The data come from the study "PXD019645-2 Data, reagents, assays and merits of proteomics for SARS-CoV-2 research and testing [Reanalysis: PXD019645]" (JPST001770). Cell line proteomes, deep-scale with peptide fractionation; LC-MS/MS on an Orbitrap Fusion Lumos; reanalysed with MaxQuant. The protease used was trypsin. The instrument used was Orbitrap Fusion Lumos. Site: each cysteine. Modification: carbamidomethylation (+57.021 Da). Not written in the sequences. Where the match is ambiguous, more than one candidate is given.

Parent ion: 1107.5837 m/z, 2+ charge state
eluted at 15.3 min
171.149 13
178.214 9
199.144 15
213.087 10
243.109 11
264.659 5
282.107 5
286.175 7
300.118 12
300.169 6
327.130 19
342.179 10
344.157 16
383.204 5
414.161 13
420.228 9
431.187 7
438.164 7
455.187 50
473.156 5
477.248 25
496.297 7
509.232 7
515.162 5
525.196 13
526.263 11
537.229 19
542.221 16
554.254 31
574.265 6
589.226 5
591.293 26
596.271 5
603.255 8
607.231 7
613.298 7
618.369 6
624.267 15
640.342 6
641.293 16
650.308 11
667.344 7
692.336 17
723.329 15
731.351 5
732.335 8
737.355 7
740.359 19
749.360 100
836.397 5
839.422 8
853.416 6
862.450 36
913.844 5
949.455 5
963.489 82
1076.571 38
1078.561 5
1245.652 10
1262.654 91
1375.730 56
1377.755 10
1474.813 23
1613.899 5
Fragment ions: 420.228 is y3, 477.248 is y4, 591.293 is y5, 692.336 is y6, 749.360 is y7, 862.450 is y8, 963.489 is y9, 1076.571 is y10, 1262.654 is y11, 1375.730 is y12, 1474.813 is y13, 199.144 is b2, 286.175 is b3, 740.359 is b7, 839.422 is b8, 574.265 is y5-NH3, 731.351 is y7-H2O, 732.335 is y7-NH3, 723.329 is b7-NH3, 171.149 is a2, 213.087 is PD internal, 243.109 is NQ internal, 282.107 is SPD-H2O internal, 300.118 is SPD internal, 300.169 is IW internal, 327.130 is PDN internal, 342.179 is NQV internal, 414.161 is SPDN internal, 455.187 is PDNQ internal, 554.254 is PDNQV internal, 667.344 is PDNQVI internal
Ranked matches:
1. VVSPDNQVIWLTIGTNGCLK, 0.99
Modifications: only the fixed ones; Calculated monoisotopic mass: 2213.1514 Da; Mass error: +0.6 ppm; Matched intensity: 74%; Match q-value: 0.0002; Neutral mass: 2213.153 Da; Order not fixed by the main ion series: P4-Q7, C18-K20